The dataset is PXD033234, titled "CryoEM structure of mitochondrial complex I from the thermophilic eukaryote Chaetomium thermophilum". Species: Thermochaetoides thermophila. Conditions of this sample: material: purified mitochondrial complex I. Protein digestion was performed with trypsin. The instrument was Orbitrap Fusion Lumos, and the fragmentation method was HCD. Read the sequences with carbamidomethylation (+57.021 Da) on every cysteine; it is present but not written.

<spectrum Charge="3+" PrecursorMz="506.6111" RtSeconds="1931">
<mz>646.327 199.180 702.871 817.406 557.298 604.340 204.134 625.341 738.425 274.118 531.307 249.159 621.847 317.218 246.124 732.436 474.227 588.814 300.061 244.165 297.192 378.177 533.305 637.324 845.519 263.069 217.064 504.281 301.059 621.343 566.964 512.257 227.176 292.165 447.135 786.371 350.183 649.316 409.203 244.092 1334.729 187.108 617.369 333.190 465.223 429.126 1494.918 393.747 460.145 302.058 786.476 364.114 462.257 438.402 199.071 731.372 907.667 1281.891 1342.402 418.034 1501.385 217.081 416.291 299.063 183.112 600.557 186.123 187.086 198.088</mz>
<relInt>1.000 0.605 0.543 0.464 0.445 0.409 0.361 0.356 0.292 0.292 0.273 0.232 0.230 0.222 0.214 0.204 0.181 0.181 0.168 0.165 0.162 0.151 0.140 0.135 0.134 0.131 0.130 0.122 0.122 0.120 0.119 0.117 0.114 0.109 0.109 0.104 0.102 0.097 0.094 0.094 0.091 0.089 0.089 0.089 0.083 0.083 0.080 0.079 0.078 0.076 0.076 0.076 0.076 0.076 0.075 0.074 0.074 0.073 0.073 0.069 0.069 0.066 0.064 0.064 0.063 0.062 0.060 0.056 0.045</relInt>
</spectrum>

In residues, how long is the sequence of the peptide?
Its length is 14 residues.

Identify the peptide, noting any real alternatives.
1. IIDDSELKATVASR	confident

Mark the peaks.
- y3, 333.190
- y5, 533.305
- y6, 604.340
- y7, 732.436
- y8, 845.519
- y10²⁺, 531.307
- y11²⁺, 588.814
- y12²⁺, 646.327
- y13²⁺, 702.871
- b2, 227.176
- y12-H2O²⁺, 637.324
- a2, 199.180
- internal-DDSE, 447.135

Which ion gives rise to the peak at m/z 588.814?
The annotation at m/z 588.814 is y11²⁺, which stands for the last 11 residues (DSELKATVASR), charge 2+.

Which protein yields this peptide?
Glutamate synthase [NADH] (CTHT_0008270, G0S005, Chaetomium thermophilum), residues 469 to 482.